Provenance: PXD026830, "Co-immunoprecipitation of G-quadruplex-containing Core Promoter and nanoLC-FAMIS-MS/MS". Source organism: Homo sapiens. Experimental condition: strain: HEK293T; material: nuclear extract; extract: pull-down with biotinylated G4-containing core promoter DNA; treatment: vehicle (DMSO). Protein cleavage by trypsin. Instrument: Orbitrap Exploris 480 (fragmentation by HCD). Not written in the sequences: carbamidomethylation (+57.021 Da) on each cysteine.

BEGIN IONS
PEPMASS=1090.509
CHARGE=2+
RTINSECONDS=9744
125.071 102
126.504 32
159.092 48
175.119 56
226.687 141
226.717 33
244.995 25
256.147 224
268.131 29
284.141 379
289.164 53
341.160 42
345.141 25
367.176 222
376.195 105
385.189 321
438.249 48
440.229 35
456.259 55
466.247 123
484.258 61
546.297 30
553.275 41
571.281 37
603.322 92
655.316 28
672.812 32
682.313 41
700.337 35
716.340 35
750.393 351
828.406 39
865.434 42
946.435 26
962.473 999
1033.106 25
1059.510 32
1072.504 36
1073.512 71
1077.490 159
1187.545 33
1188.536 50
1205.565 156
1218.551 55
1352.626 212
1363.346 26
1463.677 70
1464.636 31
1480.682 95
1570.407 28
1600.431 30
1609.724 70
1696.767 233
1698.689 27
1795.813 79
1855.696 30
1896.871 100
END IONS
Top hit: PWTVSEQFQDPDFGGLSGGR
Assignment confidence: 99%
Modified residues: none
Formula: C97H138N26O32
Monoisotopic mass: 2178.9970 Da
Bond coverage: 15 of 19
From protein: RNA cytidine acetyltransferase (NAT10, Q9H0A0)
Location: 606-625
Protein's organism: Homo sapiens
Measured neutral mass: 2179.003 Da
Termini: one end was not made by the enzyme
Ions assigned: 159.092 [imm. W]; 175.119 [y1]; 256.147 [a2]; 284.141 [b2]; 289.164 [y3]; 345.141 [int(SEQ)]; 367.176 [b3-H2O]; 376.195 [y4]; 385.189 [b3]; 456.259 [a4]; 466.247 [b4-H2O]; 484.258 [b4]; 546.297 [y6]; 553.275 [b5-H2O]; 571.281 [b5]; 603.322 [y7]; 682.313 [b6-H2O]; 700.337 [b6]; 750.393 [y8]; 962.473 [y10]; 1077.490 [y11]; 1187.545 [y12-H2O]; 1188.536 [y12-NH3]; 1205.565 [y12]; 1218.551 [b10]; 1352.626 [y13]; 1463.677 [y14-NH3]; 1480.682 [y14]; 1609.724 [y15]; 1696.767 [y16]; 1795.813 [y17]; 1896.871 [y18]